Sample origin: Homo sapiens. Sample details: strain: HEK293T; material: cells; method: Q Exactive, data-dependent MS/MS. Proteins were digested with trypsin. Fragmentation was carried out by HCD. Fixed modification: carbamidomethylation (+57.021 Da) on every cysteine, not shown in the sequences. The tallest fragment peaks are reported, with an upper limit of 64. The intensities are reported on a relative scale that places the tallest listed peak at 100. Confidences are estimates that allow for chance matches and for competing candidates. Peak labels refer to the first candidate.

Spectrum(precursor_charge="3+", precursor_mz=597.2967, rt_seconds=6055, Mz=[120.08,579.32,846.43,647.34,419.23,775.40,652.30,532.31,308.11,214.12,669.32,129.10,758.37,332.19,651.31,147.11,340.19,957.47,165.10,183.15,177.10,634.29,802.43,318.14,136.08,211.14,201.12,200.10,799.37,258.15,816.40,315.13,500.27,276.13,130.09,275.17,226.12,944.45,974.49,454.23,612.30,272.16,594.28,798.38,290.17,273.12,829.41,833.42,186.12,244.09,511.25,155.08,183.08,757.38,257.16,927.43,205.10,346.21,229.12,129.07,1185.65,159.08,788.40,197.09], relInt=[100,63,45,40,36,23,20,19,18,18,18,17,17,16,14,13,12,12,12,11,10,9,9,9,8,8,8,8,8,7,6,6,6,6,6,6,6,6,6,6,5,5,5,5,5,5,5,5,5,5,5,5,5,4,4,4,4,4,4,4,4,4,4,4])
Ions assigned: {"y1": 147.11, "y2": 275.17, "y3": 332.19, "y4": 419.23, "y5": 532.31, "y6": 647.34, "y7": 775.40, "y8": 846.43, "y9": 974.49, "b2": 211.14, "b3": 340.19, "b4": 454.23, "b5": 511.25, "b6": 612.30, "b7": 669.32, "b8": 816.40, "b9": 944.45, "y1-H2O": 129.10, "y1-NH3": 130.09, "y2-H2O": 257.16, "y2-NH3": 258.15, "y7-H2O": 757.38, "y7-NH3": 758.37, "y8-NH3": 829.41, "y9-NH3": 957.47, "b6-H2O": 594.28, "b7-H2O": 651.31, "b7-NH3": 652.30, "b8-H2O": 798.38, "b8-NH3": 799.37, "b9-NH3": 927.43, "a2": 183.15, "a8": 788.40, "int. GT": 159.08, "int. GF-CO": 177.10, "int. QA": 200.10, "int. IS": 201.12, "int. GF": 205.10, "int. DI": 229.12, "int. EN": 244.09, "int. NGT": 273.12, "int. FQ": 276.13, "int. AQD": 315.13, "immonium F": 120.08}
Leading candidate: PLENGTGFQAQDISGQK (confidence 99%)
Precursor error: +2.2 ppm | Backbone bonds with an ion: 15 of 16 | Observed mass: 1788.868 Da | Order taken from the database: P1-L2